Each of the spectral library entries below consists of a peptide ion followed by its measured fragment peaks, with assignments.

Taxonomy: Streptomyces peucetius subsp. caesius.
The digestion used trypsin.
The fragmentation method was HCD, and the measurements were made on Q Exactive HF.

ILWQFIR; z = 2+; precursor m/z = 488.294
69.07  2.27
70.07  11.52
72.08  10.68
84.08  2.31
86.10  100.00 immonium L/I
110.07  3.29
112.09  1.77 immonium R-17
120.08  3.10 immonium F
129.10  3.26
136.08  3.59
141.10  2.18
157.13  1.82
158.09  3.01 y1-17
159.09  19.73 immonium W
169.10  1.84
170.06  8.20
175.12  15.99 y1
185.17  2.09
199.18  32.30 a2
204.11  2.61
224.72  2.22
224.75  4.50
227.18  6.32 b2
261.16  3.05
272.18  2.56
288.20  3.20 y2
298.12  2.25
301.50  2.58
315.14  4.53 int(WQ)
329.16  2.02
358.18  2.33
359.24  2.05
418.25  1.83 y3-17
435.27  8.55 y3
545.31  2.22
546.30  9.31 y4-17
563.33  13.96 y4
749.41  32.10 y5
862.51  2.80
863.49  2.76
Conf.: probable, 95%